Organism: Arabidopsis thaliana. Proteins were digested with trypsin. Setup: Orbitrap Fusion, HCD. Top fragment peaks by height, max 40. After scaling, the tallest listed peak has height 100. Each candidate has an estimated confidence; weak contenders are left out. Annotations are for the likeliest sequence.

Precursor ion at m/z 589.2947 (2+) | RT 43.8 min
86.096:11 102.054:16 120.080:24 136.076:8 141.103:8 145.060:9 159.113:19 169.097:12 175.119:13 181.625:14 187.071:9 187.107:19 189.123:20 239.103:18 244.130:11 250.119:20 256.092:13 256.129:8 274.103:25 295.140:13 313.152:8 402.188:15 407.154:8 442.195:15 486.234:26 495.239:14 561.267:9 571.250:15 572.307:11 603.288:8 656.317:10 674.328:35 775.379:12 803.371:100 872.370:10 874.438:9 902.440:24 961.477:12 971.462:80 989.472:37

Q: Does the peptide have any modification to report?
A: Modifications to report: none.

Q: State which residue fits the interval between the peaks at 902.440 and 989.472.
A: Observed 87.032, residue mass 87.032, matched to serine (S).

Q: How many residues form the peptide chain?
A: 11 residues.

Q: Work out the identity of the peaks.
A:
mz,ion
189.123,y2+ +VA
603.288,b5+
674.328,b6+ +A
803.371,b7+ +E
402.188,b7++
902.440,b8+ +V
989.472,b9+ +S
495.239,b9++
874.438,y9-H2O+
656.317,b6-H2O+
971.462,b9-H2O+
486.234,b9-H2O++
102.054,a1+
775.379,a7+
961.477,a9+
159.113,int VS-CO
169.097,int VS-H2O
187.107,int VS
136.076,Imm-Y

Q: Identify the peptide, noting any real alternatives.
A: ERYPGAEVSVA
Confidence: 0.99

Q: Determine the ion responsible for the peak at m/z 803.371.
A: The ion at m/z 803.371 is b7+, corresponding to the first 7 residues (ERYPGAE), charge 1+.

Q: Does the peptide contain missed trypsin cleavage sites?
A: Missed sites: 1, after R2.

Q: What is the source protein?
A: Uncharacterized oxidoreductase At1g06690, chloroplastic (At1g06690, Q94A68), residues 132 to 142 (not unique: other genes encoding it, 2).